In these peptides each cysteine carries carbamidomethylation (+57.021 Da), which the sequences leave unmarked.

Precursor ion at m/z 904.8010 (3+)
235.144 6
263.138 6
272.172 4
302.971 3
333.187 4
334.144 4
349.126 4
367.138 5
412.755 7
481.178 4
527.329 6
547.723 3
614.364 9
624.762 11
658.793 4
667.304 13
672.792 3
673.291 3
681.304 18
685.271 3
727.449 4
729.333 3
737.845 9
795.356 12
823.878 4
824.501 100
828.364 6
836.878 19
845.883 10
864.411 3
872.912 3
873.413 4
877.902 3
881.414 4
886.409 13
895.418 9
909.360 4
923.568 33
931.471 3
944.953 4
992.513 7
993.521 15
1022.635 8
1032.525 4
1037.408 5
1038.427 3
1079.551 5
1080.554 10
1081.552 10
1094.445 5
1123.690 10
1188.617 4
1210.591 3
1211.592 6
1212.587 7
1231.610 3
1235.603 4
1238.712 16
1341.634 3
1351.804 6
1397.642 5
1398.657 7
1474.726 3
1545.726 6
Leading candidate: NDHNGFSHQGPGLIDTVVPLSPGVVR
Assignment confidence: 0.99
Calculated mass: 2711.3780 Da
Intensity explained: 66%
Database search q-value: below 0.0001
Species: Frankia alni
Residues whose order the peaks leave open: N1-H3, G5-F6, S7-H8, Q9-G10, P11-G12, P22-R26
Fragment assignments:
b3-H2O: 349.126
b3: 367.138
y8^2: 412.755
b4: 481.178
y5: 527.329
b10^2: 547.723
y6: 614.364
b12^2: 624.762
b13-NH3^2: 672.792
b13-NH3^2 13C: 673.291
b13^2: 681.304
b6: 685.271
y7: 727.449
b14-NH3^2: 729.333
b14^2: 737.845
b15^2: 795.356
y8: 824.501
b16-H2O^2: 836.878
b16^2: 845.883
b17-H2O^2: 886.409
b17^2: 895.418
b8: 909.360
y9: 923.568
b18^2: 944.953
y10: 1022.635
b10: 1094.445
y11: 1123.690
b24-NH3^2: 1211.592
y12: 1238.712
y13: 1351.804
Probably co-isolated: VYFGEMSPNYSVVGTR/2 at m/z 903.43, with b2 263.138, y3 333.187, y9 992.513, y10 1079.551, y11 1210.591

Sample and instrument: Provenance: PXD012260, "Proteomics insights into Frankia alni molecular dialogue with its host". This one is from Frankia alni ACN14a. Recorded for this sample: strain: ACN14a. The proteins had been digested by trypsin. The spectra were recorded on Q Exactive.